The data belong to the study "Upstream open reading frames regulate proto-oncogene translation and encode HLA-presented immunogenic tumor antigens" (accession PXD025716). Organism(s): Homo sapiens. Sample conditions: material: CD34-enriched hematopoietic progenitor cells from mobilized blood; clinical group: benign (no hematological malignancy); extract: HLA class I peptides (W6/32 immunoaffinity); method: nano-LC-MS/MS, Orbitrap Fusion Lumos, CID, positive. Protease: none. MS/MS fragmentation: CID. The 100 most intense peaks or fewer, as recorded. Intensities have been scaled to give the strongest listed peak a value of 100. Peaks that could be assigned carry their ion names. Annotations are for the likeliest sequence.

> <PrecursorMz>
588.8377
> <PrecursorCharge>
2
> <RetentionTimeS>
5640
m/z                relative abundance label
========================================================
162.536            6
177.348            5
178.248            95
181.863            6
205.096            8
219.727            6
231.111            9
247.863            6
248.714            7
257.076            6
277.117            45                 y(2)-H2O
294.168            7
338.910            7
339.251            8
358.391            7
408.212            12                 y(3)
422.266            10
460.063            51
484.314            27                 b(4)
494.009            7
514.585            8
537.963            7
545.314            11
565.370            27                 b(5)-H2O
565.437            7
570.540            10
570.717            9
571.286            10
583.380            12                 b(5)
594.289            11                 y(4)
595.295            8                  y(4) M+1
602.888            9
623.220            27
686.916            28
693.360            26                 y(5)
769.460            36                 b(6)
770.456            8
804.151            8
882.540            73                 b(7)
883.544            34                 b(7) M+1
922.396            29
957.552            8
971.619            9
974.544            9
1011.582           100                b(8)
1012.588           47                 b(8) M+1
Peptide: KLLEVWIEF - 0.99
Mods: none
Chemical formula: C59H89N11O14
Calculated mass: 1175.6590 Da
Share of listed intensity explained: 51%
Backbone bonds with an ion: 5 of 8
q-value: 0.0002
Source protein: Microtubule-actin cross-linking factor 1, isoforms 1/2/3/4/5 (MACF1, Q9UPN3)
Position in protein: 379-387
Protein's organism: Homo sapiens